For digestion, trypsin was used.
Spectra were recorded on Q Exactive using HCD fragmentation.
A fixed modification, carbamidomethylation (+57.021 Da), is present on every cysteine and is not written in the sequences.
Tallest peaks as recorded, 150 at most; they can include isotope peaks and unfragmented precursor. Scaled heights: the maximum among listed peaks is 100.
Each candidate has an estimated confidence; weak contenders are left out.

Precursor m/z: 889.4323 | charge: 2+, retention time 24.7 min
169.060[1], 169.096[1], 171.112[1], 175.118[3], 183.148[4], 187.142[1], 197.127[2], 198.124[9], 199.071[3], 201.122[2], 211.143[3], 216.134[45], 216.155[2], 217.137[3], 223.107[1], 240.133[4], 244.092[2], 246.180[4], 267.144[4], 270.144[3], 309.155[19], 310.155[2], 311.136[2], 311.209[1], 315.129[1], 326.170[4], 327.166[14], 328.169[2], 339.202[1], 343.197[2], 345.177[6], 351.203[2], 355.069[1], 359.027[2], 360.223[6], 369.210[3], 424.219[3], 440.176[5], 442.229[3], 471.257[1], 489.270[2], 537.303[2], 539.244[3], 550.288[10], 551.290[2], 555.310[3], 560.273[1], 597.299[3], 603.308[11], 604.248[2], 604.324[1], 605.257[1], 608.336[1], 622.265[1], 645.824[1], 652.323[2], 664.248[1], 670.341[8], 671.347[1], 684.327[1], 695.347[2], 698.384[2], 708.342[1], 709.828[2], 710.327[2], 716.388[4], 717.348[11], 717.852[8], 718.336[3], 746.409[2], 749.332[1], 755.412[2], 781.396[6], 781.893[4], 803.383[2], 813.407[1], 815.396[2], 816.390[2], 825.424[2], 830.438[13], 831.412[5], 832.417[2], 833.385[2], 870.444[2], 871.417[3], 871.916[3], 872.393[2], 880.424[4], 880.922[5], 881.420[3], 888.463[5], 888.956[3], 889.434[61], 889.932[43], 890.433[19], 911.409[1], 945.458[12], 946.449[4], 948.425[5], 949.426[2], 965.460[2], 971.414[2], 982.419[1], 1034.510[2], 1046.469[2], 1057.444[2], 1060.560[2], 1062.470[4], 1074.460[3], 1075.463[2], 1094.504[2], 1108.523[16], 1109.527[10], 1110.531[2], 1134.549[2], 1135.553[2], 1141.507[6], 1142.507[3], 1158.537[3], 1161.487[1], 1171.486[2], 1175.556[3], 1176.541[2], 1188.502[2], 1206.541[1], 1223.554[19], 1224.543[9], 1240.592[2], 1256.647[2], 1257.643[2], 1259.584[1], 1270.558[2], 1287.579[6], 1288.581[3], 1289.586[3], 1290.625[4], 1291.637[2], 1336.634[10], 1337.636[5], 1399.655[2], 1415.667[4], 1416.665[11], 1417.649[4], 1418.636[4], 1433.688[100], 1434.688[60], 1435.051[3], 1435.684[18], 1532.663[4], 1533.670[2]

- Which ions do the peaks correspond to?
  y2 246.180
y3 360.223
y4 489.270
y5 603.308
y6 716.388
y7 830.438
y8 945.458
y9 1108.523
y10 1223.554
y11 1336.634
y12 1433.688
y12 2+ 717.348
y13 2+ 781.396
b3 345.177
b4 442.229
b5 555.310
b6 670.341
b8 948.425
b9 1062.470
b10 1175.556
b12 2+ 709.828
b13 1532.663
y3-NH3 343.197
y4-H2O 471.257
y6-H2O 698.384
y7-NH3 813.407
y10-NH3 1206.541
y12-H2O 1415.667
y12-NH3 1416.665
y12-H2O 2+ 708.342
b2-H2O 199.071
b3-H2O 327.166
b4-H2O 424.219
b5-H2O 537.303
b6-H2O 652.323
b7-H2O 815.396
b10-NH3 1158.537
p-H2O 2+ 880.424
p 2+ 889.434
int PL-CO 183.148
int SK-H2O 198.124
int PL 211.143
int SK 216.134
int NE 244.092
int PLD 326.170
int SK M+1 217.137
b3-H2O M+1 328.169
b6 M+1 671.347
b12 2+ M+1 710.327
y12 2+ M+1 717.852
y13 2+ M+1 781.893
p-H2O 2+ M+1 880.922
p-H2O 2+ M+2 881.420
p 2+ M+1 889.932
p 2+ M+2 890.433
b8 M+1 949.426
y9 M+1 1109.527
y9 M+2 1110.531
y11 M+1 1337.636
y12 M+1 1434.688
y12 M+2 1435.684
b13 M+1 1533.670

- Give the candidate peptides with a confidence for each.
  1. [+42.0106]-SSKPLDYDNLNENVK (high, 99%)

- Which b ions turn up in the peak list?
  b3, b4, b5, b6, b8, b9, b10, b12 and b13.